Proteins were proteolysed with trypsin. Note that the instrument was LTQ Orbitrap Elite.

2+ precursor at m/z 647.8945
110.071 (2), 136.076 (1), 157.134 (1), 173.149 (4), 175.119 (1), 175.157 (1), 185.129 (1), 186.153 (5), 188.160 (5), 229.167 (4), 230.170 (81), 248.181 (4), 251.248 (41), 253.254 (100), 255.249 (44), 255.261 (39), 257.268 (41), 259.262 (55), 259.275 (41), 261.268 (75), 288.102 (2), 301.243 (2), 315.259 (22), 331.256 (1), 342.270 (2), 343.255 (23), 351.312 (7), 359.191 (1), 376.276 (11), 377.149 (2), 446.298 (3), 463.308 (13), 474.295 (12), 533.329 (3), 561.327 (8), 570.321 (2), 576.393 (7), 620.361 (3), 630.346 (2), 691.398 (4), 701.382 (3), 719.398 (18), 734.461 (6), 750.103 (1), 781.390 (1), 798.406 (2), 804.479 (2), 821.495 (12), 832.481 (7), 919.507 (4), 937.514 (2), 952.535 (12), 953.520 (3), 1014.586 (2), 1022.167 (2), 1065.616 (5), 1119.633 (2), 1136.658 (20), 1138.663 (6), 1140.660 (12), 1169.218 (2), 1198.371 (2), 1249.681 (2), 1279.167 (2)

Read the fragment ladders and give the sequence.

From precursor m/z 647.8945 and charge 2+, the neutral mass comes to 1293.774 Da.

y series (read from the C-terminus; start 19.018, water plus a proton):
y1 376.276: +357.258 = K(+229.16)
y2 463.308: +87.032 = S
y3 576.393: +113.085 = L/I
y5 734.461: +158.068 = perhaps A + S, or G + T (order unknown)
y6 821.495: +87.034 = S
y7 952.535: +131.040 = M
From the end of the y ladder to the whole peptide (MH+): 342.25 = L/I with the terminal +229.16

Reading from the N-terminal end, the b series starts at a proton (1.007):
b1 343.255: +342.248 = L/I with the terminal +229.16
b2 474.295: +131.040 = M
b3 561.327: +87.032 = S
b5 719.398: +158.071 = perhaps A + S, or G + T (order unknown)
b6 832.481: +113.083 = L/I
b7 919.507: +87.026 = S
End of the b ladder to MH+ - H2O: 357.26 = K(+229.16)

Partial sequence: [TMT6plex]-LMS[gap 158.071]LSK[TMT6plex]. Any L could be I.

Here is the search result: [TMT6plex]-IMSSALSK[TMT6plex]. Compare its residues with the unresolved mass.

158.071: SA, 158.069 by calculation
Calculated mass 1293.773 Da; observed 1293.774 Da.

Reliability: 99%
Annotated peaks:
376.276  y1
463.308  y2
576.393  y3
734.461  y5
821.495  y6
952.535  y7
343.255  b1
474.295  b2
561.327  b3
719.398  b5
832.481  b6
919.507  b7
630.346  b4-H2O
701.382  b5-H2O
315.259  a1
446.298  a2
533.329  a3
691.398  a5
359.191  int. SSAL
377.149  int. MSSA
230.170  intact tag